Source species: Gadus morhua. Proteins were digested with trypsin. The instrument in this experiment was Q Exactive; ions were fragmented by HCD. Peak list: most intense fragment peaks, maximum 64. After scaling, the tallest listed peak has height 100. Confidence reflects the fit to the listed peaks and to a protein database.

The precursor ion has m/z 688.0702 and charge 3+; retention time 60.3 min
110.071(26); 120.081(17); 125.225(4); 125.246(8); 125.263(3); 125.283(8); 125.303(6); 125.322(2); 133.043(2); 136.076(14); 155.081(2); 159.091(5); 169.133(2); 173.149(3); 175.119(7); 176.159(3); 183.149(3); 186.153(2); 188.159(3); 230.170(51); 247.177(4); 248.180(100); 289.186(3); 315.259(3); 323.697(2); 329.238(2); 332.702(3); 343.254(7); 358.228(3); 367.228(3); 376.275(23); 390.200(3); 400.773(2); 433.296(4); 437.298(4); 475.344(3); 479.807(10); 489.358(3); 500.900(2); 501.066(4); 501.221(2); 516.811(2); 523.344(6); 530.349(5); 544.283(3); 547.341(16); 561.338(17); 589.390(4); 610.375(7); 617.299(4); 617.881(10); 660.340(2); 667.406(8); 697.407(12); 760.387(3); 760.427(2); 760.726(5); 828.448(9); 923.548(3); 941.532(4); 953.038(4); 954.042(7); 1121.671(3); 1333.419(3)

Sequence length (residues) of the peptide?
Peptide length = 12 residues.

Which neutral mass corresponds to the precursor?
2061.189 Da [(m/z − 1.00728) × 3].

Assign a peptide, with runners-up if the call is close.
(tmt)-K(tmt)VNTGYLMSSFK(tmt) (99%)

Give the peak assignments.
F immonium	120.081
Y immonium	136.076
whole tag	230.170
y_1+	376.275
b_3++	400.773
b_5++	479.807
y_2+	523.344
y_7-NH3++	544.283
b_6++	561.338
y_3+	610.375
b_7++	617.881
y_4+	697.407
y_5+	828.448
y_6+	941.532
b_6+	1121.671

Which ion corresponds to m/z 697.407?
The m/z 697.407 peak is y_4+, meaning the last 4 residues (SSFK), charge 1+.

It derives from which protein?
Arpin (arpin, A0A8C5BNE3), residues 89 to 100.

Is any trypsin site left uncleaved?
Missed cleavages: 1; C-terminal to K1.

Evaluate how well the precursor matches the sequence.
The theoretical value, m/z 688.0706, yields a relative error of -0.7 ppm.